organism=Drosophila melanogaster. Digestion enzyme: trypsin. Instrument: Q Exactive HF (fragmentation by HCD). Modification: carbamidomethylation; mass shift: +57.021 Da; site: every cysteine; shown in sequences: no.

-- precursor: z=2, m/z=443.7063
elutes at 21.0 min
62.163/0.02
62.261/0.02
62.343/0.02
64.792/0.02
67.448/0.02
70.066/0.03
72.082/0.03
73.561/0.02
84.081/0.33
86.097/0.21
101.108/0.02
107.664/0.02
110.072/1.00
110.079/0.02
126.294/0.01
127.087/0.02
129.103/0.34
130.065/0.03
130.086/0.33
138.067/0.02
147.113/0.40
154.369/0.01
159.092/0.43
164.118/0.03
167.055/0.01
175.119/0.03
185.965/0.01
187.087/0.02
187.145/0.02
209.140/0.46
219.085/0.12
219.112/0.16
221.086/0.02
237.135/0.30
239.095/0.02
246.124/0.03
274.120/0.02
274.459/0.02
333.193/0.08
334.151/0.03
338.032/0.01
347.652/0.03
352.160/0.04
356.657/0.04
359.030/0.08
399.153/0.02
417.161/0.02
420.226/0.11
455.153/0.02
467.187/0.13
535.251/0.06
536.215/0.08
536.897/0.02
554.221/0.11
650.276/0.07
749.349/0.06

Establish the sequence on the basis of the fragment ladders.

Precursor m/z 443.7063, charge 2+, neutral mass 885.398 Da.

y ions, from the C-terminus, starting at water plus a proton (19.018):
y1 147.113: +128.095 = K
y2 333.193: +186.080 = W
y3 420.226: +87.033 = S
y4 535.251: +115.025 = D
y5 650.276: +115.025 = D
y6 749.349: +99.073 = V
MH+ - last y ion: 137.06 = H

Reading from the N-terminal end, the b series starts at a proton (1.007):
b2 237.135: +236.128 = a gap (could be H + V, in either order)
b3 352.160: +115.025 = D
b4 467.187: +115.027 = D
b5 554.221: +87.034 = S
Subtracting water and the last b ion from MH+: 314.17 = a gap (could be K + W, in either order)

The match is the peptide HVDDSWK. Its calculated mass is 885.398 Da.

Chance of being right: 99%
Peaks accounted for: y1 = 147.113; y2 = 333.193; y3 = 420.226; y4 = 535.251; y5 = 650.276; y6 = 749.349; b2 = 237.135; b3 = 352.160; b4 = 467.187; b5 = 554.221; y1-H2O = 129.103; y1-NH3 = 130.086; b3-H2O = 334.151; b5-H2O = 536.215; a2 = 209.140; int SW-CO = 246.124; int SW = 274.120; int VDDS = 417.161; immonium V = 72.082; immonium K-NH3 = 84.081; immonium K = 101.108; immonium H = 110.072; immonium W = 159.092